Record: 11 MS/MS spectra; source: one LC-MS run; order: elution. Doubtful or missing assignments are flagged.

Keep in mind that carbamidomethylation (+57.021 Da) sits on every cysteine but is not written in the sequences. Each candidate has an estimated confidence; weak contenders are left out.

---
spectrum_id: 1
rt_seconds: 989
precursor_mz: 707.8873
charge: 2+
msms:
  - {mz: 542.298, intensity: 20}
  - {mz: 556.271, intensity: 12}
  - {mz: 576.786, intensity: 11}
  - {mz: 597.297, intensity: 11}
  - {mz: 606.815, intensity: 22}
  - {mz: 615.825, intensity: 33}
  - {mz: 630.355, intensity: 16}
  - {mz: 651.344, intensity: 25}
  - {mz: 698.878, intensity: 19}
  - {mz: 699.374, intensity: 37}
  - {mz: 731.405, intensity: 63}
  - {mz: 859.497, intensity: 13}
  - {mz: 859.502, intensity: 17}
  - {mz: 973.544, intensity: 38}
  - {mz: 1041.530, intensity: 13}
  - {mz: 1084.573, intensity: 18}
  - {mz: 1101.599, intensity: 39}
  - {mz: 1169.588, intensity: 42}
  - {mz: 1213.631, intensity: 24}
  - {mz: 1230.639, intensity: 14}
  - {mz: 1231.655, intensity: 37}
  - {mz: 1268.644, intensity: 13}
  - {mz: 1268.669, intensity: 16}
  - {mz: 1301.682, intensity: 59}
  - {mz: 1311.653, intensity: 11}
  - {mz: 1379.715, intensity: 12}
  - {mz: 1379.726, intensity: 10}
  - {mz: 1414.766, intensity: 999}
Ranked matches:
- LAEQNKTQQQVK (0.99)
Calculated monoisotopic mass: 1413.7576 Da | Precursor error: +1.7 ppm | Residues the ladder does not order: none
Annotated peaks: 542.298 -> y9-H2O^2, 556.271 -> b5, 576.786 -> b10-NH3^2, 606.815 -> y10-H2O^2, 615.825 -> y10^2, 630.355 -> y5, 651.344 -> y11^2, 698.878 -> parent-H2O^2, 699.374 -> parent-NH3^2, 731.405 -> y6, 859.502 -> y7, 973.544 -> y8, 1041.530 -> b9, 1084.573 -> y9-NH3, 1101.599 -> y9, 1169.588 -> b10, 1230.639 -> y10, 1268.669 -> b11, 1301.682 -> y11, 1414.766 -> parent

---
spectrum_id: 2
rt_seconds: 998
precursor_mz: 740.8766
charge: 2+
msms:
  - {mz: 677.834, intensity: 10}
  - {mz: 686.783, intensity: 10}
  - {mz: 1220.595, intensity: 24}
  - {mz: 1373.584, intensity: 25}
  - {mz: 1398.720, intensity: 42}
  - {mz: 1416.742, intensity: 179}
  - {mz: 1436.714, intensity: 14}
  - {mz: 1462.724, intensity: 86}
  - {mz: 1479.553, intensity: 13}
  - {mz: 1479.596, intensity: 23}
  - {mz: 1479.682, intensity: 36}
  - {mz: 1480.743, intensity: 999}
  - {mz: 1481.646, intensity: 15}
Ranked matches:
- TSM(ox)REIVSGKDNK (0.60)
Annotated peaks: 1220.595 -> b11, 1480.743 -> parent

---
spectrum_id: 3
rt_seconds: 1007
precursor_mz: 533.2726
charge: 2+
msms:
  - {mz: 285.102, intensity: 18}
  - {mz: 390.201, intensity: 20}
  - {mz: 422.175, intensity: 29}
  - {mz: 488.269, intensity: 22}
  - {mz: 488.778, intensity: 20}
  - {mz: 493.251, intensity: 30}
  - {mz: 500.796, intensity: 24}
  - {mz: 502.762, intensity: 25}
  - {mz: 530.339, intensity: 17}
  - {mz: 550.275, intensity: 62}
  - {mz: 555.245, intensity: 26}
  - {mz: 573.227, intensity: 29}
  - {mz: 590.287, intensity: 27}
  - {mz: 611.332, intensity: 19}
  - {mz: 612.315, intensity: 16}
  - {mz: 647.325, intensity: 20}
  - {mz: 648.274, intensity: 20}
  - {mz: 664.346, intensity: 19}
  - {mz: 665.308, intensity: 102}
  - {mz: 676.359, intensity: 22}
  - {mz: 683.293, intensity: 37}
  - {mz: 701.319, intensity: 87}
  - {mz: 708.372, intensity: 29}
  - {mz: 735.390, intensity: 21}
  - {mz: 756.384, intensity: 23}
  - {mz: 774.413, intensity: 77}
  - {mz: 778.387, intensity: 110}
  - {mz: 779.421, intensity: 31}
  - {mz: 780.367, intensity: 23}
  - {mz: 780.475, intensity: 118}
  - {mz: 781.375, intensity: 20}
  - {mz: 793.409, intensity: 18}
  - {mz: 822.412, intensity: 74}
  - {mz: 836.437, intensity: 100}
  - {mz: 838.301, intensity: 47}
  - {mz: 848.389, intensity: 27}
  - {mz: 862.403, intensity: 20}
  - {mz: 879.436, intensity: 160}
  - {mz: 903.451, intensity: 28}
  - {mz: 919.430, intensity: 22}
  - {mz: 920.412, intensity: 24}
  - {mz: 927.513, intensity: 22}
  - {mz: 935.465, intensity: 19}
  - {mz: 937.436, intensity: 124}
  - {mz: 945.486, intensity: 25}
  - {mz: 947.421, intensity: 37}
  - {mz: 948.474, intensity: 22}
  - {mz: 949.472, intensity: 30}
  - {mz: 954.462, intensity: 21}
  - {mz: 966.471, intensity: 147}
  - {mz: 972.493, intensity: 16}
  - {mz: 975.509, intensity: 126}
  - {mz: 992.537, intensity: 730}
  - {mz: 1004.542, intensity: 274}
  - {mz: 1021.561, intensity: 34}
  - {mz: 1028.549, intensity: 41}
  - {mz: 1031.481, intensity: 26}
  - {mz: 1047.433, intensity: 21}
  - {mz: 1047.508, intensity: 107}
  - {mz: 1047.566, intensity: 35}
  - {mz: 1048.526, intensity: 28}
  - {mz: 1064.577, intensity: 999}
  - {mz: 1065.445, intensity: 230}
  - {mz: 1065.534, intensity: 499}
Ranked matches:
- KDNTNQFAK (0.90)
Calculated monoisotopic mass: 1064.5251 Da | Precursor error: +5.2 ppm | Residues the ladder does not order: T4-Q6
Annotated peaks: 555.245 -> b5-H2O, 590.287 -> y5-NH3, 701.319 -> b6, 708.372 -> y6, 822.412 -> y7, 848.389 -> b7, 919.430 -> b8, 920.412 -> y8-NH3, 937.436 -> y8, 1065.534 -> parent
Further peaks fit a co-eluting peptide: VSTIDKCSR, charge 2, m/z 533.27; its peaks: 550.275 -> y4, 665.308 -> y5, 778.387 -> y6, 879.436 -> y7, 966.471 -> y8

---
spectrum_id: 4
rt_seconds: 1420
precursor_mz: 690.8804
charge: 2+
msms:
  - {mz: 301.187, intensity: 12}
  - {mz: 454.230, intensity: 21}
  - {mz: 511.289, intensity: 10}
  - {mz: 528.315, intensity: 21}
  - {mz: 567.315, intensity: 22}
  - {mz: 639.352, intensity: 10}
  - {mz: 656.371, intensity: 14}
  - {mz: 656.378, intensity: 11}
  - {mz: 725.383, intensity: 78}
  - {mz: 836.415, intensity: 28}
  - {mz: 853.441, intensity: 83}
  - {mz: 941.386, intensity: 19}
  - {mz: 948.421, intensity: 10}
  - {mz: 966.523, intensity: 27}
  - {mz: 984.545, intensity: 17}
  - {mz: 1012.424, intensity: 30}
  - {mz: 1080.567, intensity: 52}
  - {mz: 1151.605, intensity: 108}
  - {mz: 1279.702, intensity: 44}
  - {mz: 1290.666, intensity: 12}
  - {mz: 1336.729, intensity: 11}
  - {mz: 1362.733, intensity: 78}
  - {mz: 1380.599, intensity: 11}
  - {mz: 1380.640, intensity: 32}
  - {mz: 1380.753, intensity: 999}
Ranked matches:
- TKANIQGTLGYSK (0.99)
Calculated monoisotopic mass: 1379.7409 Da | Precursor error: +3.9 ppm | Residues the ladder does not order: G7-T8, Y11-K13
Annotated peaks: 301.187 -> b3, 454.230 -> y4, 511.289 -> b5-NH3, 528.315 -> b5, 567.315 -> y5, 639.352 -> b6-NH3, 656.371 -> b6, 725.383 -> y7, 836.415 -> y8-NH3, 853.441 -> y8, 966.523 -> y9, 984.545 -> b10, 1080.567 -> y10, 1151.605 -> y11, 1279.702 -> y12, 1380.753 -> parent

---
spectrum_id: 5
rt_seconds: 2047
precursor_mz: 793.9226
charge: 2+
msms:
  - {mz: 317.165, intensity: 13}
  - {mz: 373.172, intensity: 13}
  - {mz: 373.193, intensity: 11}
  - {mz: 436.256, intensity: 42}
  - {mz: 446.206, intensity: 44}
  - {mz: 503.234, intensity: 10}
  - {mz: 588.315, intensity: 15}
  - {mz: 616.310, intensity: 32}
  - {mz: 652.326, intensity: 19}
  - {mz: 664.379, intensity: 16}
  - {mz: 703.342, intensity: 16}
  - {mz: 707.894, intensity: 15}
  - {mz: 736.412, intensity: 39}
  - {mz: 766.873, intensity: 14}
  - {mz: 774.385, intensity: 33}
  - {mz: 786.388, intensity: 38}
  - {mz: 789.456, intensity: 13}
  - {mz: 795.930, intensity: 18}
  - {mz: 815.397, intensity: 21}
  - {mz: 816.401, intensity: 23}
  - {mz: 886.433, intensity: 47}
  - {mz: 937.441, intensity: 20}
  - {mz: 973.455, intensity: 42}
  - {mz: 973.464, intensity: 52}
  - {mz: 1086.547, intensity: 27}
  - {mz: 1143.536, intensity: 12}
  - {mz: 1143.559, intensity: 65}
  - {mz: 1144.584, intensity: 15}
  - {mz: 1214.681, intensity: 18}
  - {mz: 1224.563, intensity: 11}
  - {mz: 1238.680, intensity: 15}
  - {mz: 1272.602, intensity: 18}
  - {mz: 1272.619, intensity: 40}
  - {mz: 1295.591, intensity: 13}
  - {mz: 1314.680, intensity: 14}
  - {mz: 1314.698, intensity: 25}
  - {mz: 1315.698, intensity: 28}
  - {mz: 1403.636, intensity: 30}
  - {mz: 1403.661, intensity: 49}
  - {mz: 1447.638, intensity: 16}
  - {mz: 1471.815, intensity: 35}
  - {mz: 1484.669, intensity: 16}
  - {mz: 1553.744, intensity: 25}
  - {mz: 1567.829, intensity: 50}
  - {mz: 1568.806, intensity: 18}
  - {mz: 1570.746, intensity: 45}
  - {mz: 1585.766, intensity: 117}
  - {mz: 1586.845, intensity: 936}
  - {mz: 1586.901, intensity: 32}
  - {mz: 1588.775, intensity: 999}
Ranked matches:
- DGSLVERPTIGLSDK (0.90)
Calculated monoisotopic mass: 1585.8312 Da | Precursor error: -0.3 ppm | Residues the ladder does not order: V5-L12, S13-K15
Annotated peaks: 373.172 -> b4, 664.379 -> y12^2, 707.894 -> y13^2, 736.412 -> y14^2, 1214.681 -> y11, 1238.680 -> b12, 1471.815 -> y14, 1586.845 -> parent

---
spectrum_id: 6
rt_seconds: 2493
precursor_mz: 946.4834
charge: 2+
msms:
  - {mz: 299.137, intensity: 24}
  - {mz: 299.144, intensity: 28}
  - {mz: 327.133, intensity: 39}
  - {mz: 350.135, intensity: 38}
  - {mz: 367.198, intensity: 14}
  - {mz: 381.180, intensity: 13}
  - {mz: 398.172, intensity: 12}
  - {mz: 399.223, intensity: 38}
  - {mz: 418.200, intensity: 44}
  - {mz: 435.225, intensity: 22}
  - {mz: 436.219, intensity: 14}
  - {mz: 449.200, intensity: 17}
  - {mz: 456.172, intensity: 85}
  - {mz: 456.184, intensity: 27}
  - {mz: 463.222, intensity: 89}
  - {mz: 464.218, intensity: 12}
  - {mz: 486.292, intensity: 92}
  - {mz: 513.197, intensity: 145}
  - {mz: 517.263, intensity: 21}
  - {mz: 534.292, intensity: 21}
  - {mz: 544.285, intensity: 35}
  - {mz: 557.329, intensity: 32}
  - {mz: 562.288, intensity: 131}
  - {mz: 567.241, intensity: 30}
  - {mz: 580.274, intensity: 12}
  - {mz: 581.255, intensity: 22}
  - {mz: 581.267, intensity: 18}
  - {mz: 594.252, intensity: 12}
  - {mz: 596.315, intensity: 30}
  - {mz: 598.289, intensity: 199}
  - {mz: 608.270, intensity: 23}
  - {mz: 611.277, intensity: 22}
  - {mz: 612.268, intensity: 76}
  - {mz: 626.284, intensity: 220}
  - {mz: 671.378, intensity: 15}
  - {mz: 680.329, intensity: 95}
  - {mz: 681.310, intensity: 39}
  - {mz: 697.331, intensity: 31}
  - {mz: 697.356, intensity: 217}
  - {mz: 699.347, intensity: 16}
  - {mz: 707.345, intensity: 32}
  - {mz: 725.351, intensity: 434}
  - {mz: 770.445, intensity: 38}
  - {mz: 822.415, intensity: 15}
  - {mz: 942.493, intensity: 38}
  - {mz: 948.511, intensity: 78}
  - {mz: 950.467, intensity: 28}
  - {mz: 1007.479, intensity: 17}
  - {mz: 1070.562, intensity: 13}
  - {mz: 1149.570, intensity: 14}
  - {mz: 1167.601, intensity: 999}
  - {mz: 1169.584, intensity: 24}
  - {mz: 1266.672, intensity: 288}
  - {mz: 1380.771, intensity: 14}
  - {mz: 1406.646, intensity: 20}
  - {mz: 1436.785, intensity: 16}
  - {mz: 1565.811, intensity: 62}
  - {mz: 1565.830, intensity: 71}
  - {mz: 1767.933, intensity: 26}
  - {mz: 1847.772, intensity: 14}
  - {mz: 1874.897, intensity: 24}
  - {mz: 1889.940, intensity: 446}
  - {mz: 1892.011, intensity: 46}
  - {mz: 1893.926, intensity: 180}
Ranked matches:
- YYEGIVPQGDVNAPELK (0.99)
Calculated monoisotopic mass: 1890.9363 Da | Precursor error: +8.4 ppm | Residues the ladder does not order: P14-K17
Annotated peaks: 299.137 -> a2, 327.133 -> b2, 350.135 -> internal YEG, 399.223 -> internal EGIV, 456.172 -> b3, 463.222 -> internal YEGI, 486.292 -> y4, 513.197 -> b4, 557.329 -> y5, 598.289 -> a5, 608.270 -> b5-H2O, 611.277 -> internal PQGDVN, 626.284 -> b5, 671.378 -> y6, 697.356 -> a6, 707.345 -> b6-H2O, 725.351 -> b6, 770.445 -> y7, 822.415 -> b7, 942.493 -> y9, 950.467 -> b8, 1007.479 -> b9, 1070.562 -> y10, 1149.570 -> y11-H2O, 1167.601 -> y11, 1266.672 -> y12, 1406.646 -> b13, 1436.785 -> y14, 1565.811 -> y15

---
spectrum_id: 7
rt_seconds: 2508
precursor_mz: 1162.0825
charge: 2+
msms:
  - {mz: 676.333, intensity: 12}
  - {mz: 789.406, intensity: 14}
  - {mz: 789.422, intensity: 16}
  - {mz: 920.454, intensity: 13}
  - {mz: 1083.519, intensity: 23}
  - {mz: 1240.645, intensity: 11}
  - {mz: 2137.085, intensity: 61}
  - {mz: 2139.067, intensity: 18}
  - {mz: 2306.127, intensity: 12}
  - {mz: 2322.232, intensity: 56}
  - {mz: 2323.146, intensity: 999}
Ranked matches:
- ADPTKYIMYPNPATETVHFK (0.90)
Calculated monoisotopic mass: 2322.1355 Da | Precursor error: +6.5 ppm | Residues the ladder does not order: A1-D2, P3-Y6, P10-K20
Annotated peaks: 676.333 -> b6, 789.406 -> b7, 920.454 -> b8, 1083.519 -> b9, 1240.645 -> y11, 2137.085 -> y18, 2323.146 -> parent

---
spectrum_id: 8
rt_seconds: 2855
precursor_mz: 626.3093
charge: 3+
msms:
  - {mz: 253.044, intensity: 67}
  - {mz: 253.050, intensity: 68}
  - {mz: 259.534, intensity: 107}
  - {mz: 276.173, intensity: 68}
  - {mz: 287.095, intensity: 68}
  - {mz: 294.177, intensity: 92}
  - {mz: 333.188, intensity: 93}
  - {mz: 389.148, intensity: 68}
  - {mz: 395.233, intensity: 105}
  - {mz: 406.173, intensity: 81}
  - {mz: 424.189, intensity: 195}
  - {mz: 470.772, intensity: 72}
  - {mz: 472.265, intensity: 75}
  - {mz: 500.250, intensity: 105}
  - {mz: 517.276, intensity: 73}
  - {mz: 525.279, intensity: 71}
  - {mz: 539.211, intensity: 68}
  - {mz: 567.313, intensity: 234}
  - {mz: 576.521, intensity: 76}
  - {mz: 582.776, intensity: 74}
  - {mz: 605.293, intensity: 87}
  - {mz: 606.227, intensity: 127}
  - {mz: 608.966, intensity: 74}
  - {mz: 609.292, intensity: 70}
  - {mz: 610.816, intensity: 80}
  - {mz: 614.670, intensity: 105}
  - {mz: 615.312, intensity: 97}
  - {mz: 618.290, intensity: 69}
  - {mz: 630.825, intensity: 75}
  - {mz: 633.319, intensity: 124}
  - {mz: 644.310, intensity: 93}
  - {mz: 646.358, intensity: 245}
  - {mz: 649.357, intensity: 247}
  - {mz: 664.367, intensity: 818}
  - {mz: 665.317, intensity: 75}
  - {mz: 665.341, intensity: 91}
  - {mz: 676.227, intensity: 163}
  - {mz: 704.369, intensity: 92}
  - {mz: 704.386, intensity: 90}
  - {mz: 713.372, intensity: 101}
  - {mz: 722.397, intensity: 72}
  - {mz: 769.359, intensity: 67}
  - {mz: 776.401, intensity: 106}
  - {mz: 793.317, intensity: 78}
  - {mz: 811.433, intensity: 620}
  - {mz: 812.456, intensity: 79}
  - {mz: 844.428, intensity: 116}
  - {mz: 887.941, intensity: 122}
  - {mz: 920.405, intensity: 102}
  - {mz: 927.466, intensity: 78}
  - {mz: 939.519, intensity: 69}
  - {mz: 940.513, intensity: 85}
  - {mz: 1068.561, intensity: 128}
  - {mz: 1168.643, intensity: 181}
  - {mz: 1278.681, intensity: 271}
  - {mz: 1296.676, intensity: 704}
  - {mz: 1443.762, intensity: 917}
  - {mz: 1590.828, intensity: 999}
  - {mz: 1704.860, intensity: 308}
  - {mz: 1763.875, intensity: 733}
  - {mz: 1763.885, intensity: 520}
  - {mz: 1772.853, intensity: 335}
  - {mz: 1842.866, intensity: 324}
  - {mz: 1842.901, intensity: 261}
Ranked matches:
- NGDFFEVEKFPTATFK (0.99)
Calculated monoisotopic mass: 1875.9043 Da | Precursor error: +0.9 ppm | Residues the ladder does not order: N1-D3, E6-V7, T12-A13, F15-K16
Annotated peaks: 287.095 -> b3, 294.177 -> y2, 395.233 -> y3, 406.173 -> internal FFE-H2O, 424.189 -> internal FFE, 539.211 -> internal DFFE, 567.313 -> y5, 646.358 -> y6-H2O, 664.367 -> y6, 713.372 -> y12-H2O^2, 811.433 -> y7, 844.428 -> y14-H2O^2, 939.519 -> y8, 1068.561 -> y9, 1278.681 -> y11-H2O, 1296.676 -> y11, 1443.762 -> y12, 1590.828 -> y13

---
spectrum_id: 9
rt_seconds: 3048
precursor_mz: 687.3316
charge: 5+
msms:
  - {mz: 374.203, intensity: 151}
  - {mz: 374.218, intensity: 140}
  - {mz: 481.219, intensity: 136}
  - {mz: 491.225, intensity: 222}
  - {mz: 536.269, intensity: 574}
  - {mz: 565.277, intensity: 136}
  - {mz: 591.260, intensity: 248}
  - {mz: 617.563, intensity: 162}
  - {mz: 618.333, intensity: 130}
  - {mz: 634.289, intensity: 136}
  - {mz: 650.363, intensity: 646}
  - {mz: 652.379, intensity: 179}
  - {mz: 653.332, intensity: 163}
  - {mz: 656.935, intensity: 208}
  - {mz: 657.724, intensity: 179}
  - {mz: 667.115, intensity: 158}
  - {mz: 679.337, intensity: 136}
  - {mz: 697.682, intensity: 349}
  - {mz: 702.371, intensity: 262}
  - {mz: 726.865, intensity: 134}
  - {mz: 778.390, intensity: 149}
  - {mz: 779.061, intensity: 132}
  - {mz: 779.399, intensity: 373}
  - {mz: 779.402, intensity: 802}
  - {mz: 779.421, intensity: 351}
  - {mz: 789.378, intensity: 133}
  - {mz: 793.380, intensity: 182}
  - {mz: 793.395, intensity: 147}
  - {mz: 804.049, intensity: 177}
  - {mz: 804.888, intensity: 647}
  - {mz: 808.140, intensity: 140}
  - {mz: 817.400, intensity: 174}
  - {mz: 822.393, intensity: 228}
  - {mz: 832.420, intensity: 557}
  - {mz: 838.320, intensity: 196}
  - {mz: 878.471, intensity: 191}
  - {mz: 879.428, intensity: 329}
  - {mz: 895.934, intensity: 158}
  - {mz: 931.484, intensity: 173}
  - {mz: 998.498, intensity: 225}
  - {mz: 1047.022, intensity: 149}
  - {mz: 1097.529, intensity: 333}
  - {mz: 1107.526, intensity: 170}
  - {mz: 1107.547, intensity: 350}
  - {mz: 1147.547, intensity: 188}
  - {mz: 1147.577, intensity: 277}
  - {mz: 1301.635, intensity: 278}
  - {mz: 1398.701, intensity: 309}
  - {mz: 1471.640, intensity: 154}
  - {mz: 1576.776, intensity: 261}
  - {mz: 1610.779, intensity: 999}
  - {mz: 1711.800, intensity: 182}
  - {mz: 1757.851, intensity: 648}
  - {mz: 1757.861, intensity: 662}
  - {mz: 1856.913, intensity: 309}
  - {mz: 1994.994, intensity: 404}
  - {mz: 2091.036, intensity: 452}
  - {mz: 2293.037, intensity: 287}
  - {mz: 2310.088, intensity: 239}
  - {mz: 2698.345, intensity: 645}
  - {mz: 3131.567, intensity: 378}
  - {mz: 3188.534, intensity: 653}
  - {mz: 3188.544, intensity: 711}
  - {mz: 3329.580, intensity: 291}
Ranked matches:
- NMGFEGVHLDIEPHVFPDYKDNVELYAQR (0.90)
Calculated monoisotopic mass: 3431.6245 Da | Precursor error: -0.8 ppm | Residues the ladder does not order: N1-V7, H8-D10, I11-E12, P13-H14, P17-D18, D21-N22, L25-Y26, A27-R29
Annotated peaks: 374.218 -> y3, 618.333 -> y10^2, 650.363 -> y5, 697.682 -> y17^3, 778.390 -> y19^3, 779.402 -> y6, 878.471 -> y7, 879.428 -> y14^2, 1107.547 -> y9, 1398.701 -> y11, 1610.779 -> y13, 1757.851 -> y14, 1856.913 -> y15, 2091.036 -> y17, 2698.345 -> y22

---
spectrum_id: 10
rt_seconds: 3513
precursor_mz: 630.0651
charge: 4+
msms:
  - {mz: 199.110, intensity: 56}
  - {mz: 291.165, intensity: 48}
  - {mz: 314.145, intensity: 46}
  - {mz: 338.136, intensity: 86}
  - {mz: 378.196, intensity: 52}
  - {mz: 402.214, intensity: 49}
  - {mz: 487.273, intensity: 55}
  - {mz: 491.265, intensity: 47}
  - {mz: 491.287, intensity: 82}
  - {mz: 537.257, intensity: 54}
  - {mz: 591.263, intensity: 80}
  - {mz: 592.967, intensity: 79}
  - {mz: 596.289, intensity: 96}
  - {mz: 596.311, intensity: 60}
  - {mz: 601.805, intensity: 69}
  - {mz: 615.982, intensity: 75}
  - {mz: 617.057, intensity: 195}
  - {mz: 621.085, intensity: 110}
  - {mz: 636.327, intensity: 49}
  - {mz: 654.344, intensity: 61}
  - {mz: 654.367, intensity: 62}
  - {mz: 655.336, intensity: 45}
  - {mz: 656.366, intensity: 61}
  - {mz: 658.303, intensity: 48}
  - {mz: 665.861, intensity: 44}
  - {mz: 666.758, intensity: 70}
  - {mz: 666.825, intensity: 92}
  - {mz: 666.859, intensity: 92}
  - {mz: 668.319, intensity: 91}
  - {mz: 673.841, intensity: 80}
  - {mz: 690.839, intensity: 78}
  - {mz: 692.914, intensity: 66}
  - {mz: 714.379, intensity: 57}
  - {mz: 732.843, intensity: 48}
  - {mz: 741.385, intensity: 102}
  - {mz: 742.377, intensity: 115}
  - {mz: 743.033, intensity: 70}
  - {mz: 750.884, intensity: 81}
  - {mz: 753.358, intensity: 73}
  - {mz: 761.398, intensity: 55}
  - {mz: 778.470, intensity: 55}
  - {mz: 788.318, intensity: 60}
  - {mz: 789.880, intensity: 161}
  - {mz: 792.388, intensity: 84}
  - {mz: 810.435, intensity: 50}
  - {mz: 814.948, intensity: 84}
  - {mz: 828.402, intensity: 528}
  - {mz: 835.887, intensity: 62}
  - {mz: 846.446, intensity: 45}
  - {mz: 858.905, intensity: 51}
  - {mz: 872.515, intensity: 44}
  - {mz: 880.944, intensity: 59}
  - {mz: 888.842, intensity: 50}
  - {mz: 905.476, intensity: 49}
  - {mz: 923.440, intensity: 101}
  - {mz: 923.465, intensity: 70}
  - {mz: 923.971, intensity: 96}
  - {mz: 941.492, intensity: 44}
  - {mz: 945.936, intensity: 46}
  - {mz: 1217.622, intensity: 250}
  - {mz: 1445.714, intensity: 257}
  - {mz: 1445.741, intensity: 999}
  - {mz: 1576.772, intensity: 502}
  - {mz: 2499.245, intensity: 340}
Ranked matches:
- TPGNKEKDAYILDMLSSYLSSGK (0.99)
Calculated monoisotopic mass: 2516.2469 Da | Precursor error: -6.2 ppm | Residues the ladder does not order: T1-P2, G3-I11, S21-K23
Annotated peaks: 199.110 -> b2, 291.165 -> y3, 338.136 -> internal SSY, 378.196 -> y4, 491.287 -> y5, 592.967 -> b16^3, 636.327 -> y6-H2O, 654.344 -> y6, 665.861 -> b12^2, 741.385 -> y7, 743.033 -> b20^3, 828.402 -> y8, 923.465 -> b9-H2O, 941.492 -> y9, 1217.622 -> b11, 1445.714 -> b13, 1576.772 -> b14

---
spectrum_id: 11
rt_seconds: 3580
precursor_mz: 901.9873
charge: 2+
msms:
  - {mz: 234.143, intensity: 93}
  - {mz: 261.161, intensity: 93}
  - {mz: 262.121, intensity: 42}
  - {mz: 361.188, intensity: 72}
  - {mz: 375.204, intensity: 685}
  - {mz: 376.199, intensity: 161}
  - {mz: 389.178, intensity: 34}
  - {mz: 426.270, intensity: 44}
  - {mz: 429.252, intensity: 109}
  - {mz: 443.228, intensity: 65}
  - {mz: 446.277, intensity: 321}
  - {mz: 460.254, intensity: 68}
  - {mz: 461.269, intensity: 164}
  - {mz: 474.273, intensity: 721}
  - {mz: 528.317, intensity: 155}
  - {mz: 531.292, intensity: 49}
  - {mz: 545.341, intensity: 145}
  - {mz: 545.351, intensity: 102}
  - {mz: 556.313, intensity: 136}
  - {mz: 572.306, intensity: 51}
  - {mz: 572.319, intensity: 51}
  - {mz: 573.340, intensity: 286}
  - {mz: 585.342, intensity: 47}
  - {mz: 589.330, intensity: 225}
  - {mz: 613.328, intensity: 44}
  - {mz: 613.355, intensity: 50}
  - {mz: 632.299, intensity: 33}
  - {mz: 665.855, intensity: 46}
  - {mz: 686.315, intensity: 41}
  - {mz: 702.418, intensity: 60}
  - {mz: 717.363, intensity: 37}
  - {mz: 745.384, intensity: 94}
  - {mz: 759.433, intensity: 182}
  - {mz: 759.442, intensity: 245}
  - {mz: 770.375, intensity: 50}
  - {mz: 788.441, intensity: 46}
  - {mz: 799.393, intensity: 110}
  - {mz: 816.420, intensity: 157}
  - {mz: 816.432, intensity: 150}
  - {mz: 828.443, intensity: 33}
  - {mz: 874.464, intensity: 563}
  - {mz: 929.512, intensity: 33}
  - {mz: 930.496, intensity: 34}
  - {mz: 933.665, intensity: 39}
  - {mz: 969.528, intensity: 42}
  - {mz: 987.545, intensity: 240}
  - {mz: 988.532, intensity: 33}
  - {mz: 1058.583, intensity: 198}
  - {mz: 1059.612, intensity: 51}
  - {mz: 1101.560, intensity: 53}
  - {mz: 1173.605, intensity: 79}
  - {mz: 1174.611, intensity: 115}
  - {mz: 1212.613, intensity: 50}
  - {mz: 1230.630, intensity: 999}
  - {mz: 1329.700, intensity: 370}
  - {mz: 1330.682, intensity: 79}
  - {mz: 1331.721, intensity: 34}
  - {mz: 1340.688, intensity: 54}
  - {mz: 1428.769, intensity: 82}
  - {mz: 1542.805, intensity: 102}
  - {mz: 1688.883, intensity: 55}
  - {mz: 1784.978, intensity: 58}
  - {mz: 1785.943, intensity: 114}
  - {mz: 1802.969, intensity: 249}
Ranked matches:
- LFNVVGDAIDGLQNISK (0.99)
Calculated monoisotopic mass: 1801.9574 Da | Precursor error: +1.5 ppm | Residues the ladder does not order: L1-F2, N14-I15, S16-K17
Annotated peaks: 234.143 -> y2, 261.161 -> b2, 361.188 -> internal FNV, 375.204 -> b3, 443.228 -> internal QNIS, 446.277 -> a4, 460.254 -> internal FNVV, 461.269 -> y4, 474.273 -> b4, 545.341 -> a5, 556.313 -> b5-NH3, 572.306 -> y5-NH3, 573.340 -> b5, 589.330 -> y5, 613.328 -> b6-NH3, 702.418 -> y6, 745.384 -> b7, 759.433 -> y7, 799.393 -> b8-NH3, 816.420 -> b8, 874.464 -> y8, 929.512 -> b9, 969.528 -> y9-H2O, 987.545 -> y9, 1058.583 -> y10, 1101.560 -> b11, 1173.605 -> y11, 1212.613 -> y12-H2O, 1230.630 -> y12, 1329.700 -> y13, 1428.769 -> y14, 1542.805 -> y15, 1802.969 -> parent

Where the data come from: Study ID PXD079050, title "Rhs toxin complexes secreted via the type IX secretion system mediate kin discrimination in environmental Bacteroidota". Derived from Chryseobacterium nematophagum. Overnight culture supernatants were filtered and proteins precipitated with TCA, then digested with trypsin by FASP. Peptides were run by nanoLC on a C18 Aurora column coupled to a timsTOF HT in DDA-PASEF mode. The protease here was trypsin. The instrument used was timsTOF HT.